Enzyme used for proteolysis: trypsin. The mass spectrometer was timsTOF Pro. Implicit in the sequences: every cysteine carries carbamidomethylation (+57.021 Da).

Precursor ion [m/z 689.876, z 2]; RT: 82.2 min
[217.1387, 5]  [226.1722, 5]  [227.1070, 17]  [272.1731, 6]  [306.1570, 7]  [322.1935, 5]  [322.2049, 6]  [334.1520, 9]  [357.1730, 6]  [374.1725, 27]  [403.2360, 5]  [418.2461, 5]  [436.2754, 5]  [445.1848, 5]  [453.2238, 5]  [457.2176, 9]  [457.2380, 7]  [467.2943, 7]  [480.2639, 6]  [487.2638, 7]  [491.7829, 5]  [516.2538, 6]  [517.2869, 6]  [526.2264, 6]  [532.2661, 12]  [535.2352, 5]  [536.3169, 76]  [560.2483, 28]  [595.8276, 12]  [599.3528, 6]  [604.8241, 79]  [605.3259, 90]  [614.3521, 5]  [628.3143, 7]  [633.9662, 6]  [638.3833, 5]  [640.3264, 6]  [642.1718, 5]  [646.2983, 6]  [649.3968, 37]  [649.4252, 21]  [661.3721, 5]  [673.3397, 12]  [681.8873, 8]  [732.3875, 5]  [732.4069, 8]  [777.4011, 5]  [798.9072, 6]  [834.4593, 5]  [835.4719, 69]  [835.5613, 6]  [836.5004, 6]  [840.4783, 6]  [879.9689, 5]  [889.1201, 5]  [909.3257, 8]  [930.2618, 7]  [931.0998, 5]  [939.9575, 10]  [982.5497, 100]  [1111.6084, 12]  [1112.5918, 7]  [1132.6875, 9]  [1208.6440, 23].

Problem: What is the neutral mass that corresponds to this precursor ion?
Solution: Subtract 1.00728 from the m/z and multiply the result by 2: 1377.737 Da.

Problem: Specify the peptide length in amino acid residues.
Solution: The peptide is 11 residues long.

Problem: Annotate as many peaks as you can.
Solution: [(322.1935, "y2"), (536.3169, "y4"), (649.3968, "y5"), (835.4719, "y6"), (418.2461, "y6²⁺"), (982.5497, "y7"), (491.7829, "y7²⁺"), (1111.6084, "y8"), (1208.6440, "y9"), (604.8241, "y9²⁺"), (661.3721, "y10²⁺"), (595.8276, "y9-H2O²⁺"), (306.1570, "int(FW-CO)"), (334.1520, "int(FW)"), (374.1725, "int(PEF)"), (560.2483, "int(PEFW)"), (605.3259, "y9²⁺ isotope")]

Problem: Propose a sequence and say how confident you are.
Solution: GIPEFWLTIFR
Confidence: 99%

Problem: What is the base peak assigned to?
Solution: The ion y7 gives the peak at m/z 982.5497; it corresponds to the last 7 residues (FWLTIFR), charge 1+.